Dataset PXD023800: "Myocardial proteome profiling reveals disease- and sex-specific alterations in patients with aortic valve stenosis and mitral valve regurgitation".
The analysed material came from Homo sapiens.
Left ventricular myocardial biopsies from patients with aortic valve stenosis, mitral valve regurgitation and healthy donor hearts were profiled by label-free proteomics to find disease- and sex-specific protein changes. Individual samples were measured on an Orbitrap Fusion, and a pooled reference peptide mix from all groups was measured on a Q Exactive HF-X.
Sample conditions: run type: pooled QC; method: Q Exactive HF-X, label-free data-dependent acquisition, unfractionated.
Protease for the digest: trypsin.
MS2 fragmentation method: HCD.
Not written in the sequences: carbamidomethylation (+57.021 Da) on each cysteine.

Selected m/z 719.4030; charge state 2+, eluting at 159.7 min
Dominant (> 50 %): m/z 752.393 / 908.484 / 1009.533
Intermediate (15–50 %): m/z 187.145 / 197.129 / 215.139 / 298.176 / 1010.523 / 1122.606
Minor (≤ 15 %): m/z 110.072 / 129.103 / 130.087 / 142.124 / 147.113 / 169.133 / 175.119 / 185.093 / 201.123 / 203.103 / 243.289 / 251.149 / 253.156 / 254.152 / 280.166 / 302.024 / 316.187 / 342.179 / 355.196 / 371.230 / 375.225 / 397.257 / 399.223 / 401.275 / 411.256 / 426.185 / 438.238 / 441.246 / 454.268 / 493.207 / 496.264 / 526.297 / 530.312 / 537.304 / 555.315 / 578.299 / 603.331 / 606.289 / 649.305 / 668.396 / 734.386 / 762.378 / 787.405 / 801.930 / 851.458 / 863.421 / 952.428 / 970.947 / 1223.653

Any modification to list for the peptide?
No.

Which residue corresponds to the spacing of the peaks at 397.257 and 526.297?
Gap: 129.040 | Match: glutamate (E) | Residue mass: 129.043

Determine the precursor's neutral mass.
Result 1436.791 Da; calc: (m/z − 1.00728) × 2.

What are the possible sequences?
ITTLTGVPEEHIK
Reliability: near certain, 99%

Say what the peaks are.
110.07,imm(H)
129.10,y1-H2O+
130.09,y1-NH3+
147.11,y1+
185.09,internal TT-H2O
187.15,a2+
197.13,b2-H2O+
203.10,internal TT
215.14,b2+
251.15,internal HI
254.15,internal GVP
298.18,b3-H2O+
316.19,b3+
355.20,internal TGVP
371.23,internal LTGV
397.26,y3+
411.26,b4-H2O+
493.21,internal PEEH
496.26,y9-H2O++
526.30,y4+
530.31,b5+
603.33,y11-H2O++
606.29,internal PEEHI
668.40,b7-H2O+
734.39,y6-H2O+
752.39,y6+
851.46,y7+
908.48,y8+
1009.53,y9+
1122.61,y10+
1223.65,y11+

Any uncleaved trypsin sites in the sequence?
No, none.

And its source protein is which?
NADH dehydrogenase [ubiquinone] iron-sulfur protein 4, mitochondrial (NDUFS4, O43181), residues 61 to 73.